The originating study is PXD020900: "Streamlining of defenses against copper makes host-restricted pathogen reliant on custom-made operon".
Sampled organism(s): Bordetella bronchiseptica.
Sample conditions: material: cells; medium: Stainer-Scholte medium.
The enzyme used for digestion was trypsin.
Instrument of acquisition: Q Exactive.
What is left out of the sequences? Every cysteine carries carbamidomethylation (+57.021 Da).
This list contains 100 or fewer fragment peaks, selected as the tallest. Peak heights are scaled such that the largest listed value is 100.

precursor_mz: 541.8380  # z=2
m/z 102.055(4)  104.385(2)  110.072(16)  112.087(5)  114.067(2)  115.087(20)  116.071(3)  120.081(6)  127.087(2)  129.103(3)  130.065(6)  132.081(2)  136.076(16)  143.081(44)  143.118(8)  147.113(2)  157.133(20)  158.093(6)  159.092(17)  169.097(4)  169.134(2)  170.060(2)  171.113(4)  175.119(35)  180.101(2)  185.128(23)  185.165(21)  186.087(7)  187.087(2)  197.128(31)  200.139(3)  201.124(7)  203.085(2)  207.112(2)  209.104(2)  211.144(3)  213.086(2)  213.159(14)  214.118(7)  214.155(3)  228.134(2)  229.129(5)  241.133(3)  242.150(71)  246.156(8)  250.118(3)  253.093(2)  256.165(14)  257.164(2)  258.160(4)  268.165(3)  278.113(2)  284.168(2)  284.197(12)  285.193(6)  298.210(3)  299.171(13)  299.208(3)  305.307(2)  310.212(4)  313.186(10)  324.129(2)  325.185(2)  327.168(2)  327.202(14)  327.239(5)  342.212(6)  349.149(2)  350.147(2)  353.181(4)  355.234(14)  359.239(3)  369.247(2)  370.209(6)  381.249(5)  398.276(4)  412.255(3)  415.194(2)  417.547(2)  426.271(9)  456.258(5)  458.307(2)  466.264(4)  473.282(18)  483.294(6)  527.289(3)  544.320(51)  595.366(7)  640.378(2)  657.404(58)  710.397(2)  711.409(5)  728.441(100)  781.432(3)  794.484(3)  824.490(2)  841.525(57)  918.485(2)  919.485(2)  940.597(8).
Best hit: AAVLAIANLAR (99%)
Precursor mass error: +0.6 ppm
Intensity explained: 73%
Protein match: Phosphate acetyl/butyryl transferase (L490_1146, A0ABR4R7L2)
Location: 378-388
Order not shown by the fragments: none
Fragment matches: 175.119 is y_1, 246.156 is y_2, 359.239 is y_3, 473.282 is y_4, 544.320 is y_5, 657.404 is y_6, 728.441 is y_7, 841.525 is y_8, 940.597 is y_9, 143.081 is b_2, 242.150 is b_3, 355.234 is b_4, 426.271 is b_5, 158.093 is y_1-NH3, 229.129 is y_2-NH3, 342.212 is y_3-NH3, 456.258 is y_4-NH3, 527.289 is y_5-NH3, 640.378 is y_6-NH3, 711.409 is y_7-NH3, 824.490 is y_8-NH3, 115.087 is a_2, 214.155 is a_3, 327.239 is a_4, 398.276 is a_5, 143.118 is int. AV-CO, 157.133 is int. LA-CO, 171.113 is int. AV, 185.128 is int. LA, 185.165 is int. VL-CO, 186.087 is int. AN, 200.139 is int. NL-CO, 213.159 is int. VL, 228.134 is int. NL, 256.165 is int. AIA, 284.197 is int. AVL, 298.210 is int. LAI, 299.171 is int. IAN, 369.247 is int. LAIA, 370.209 is int. AIAN, 412.255 is int. IANL, 112.087 is Imm-R-NH3
Probably mixed in: VEWVNYAGLPDHADHALVR (4+), giving 458.307 is y_4, 595.366 is y_5, 710.397 is y_6, 781.432 is y_7, 918.485 is y_8